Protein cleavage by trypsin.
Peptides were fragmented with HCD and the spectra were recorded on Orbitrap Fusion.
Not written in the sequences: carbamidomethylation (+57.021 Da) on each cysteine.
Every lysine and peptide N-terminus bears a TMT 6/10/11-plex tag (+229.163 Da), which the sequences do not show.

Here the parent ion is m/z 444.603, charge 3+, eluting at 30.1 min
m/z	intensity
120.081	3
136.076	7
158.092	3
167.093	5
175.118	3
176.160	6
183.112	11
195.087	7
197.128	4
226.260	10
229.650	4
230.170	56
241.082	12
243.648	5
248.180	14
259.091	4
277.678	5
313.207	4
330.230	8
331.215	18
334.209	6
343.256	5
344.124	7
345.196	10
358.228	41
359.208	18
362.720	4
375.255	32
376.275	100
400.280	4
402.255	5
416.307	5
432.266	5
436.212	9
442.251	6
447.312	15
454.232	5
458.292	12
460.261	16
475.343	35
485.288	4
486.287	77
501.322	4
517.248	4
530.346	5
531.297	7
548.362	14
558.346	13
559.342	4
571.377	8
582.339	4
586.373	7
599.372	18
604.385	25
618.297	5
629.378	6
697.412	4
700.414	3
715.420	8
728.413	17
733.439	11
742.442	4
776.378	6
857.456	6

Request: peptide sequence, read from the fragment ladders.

The 3+ precursor ion, m/z 444.603, has neutral mass 1330.787 Da.

y series, reading in from the C-terminus, initial value water plus a proton (19.018):
y1 376.275: +357.257 = K(+229.16)
y2 475.343: +99.068 = V
y3 604.385: +129.042 = E
What remains between the final y ion and the whole peptide (MH+)? 727.41 = a stretch that the mass alone does not identify

We read the b series from the N-terminus, starting from a proton (1.007):
b1 358.228: +357.221 = Q with the terminal +229.16
b2 486.287: +128.059 = Q
b3 599.372: +113.085 = L/I
b4 728.413: +129.041 = E
b5 857.456: +129.043 = E
What remains between the final b ion and the whole peptide (MH+, less water)? 456.33 = maybe K(+229.16) + V; order not shown

Spectrum assigned to QQLEEVK (calc. 1330.786 Da). The ladders do not distinguish L from I.

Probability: 99%
Marked peaks: 376.28 -> y1 | 475.34 -> y2 | 604.39 -> y3 | 358.23 -> b1 | 486.29 -> b2 | 599.37 -> b3 | 728.41 -> b4 | 857.46 -> b5 | 586.37 -> y3-18 | 715.42 -> y4-18 | 582.34 -> b3-17 | 330.23 -> a1 | 458.29 -> a2 | 571.38 -> a3 | 700.41 -> a4 | 241.08 -> int(EE-18) | 259.09 -> int(EE) | 230.17 -> intact tag